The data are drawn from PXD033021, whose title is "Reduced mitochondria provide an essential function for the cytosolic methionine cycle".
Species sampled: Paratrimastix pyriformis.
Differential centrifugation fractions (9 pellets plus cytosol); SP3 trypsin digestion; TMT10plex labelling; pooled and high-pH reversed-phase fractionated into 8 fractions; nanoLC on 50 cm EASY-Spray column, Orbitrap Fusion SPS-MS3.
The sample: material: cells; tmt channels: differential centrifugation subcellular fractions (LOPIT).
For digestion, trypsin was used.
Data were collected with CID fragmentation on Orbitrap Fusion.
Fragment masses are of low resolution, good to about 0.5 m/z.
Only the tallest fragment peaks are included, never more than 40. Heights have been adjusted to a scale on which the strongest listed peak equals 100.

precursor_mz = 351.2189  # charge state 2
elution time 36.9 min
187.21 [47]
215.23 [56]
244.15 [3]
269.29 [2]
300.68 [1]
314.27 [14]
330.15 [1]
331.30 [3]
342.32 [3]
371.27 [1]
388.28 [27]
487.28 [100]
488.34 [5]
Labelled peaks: y3 +GVR = 331.30, y4 +G = 388.28, y5 +V = 487.28, y5^2 = 244.15, b2 +TL = 215.23, b3 +V = 314.27, a2 = 187.21, precursor-H2O^2 = 342.32, y5+i = 488.34
Top hit: TLVGGVR [secure, 99%]
Modifications: none
Intensity explained: 98%
Bond coverage: 3 of 6
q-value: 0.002
Protein's organism: Paratrimastix pyriformis
Precursor neutral mass: 700.423 Da
Order not fixed by the main ion series: T1-L2, G5-R7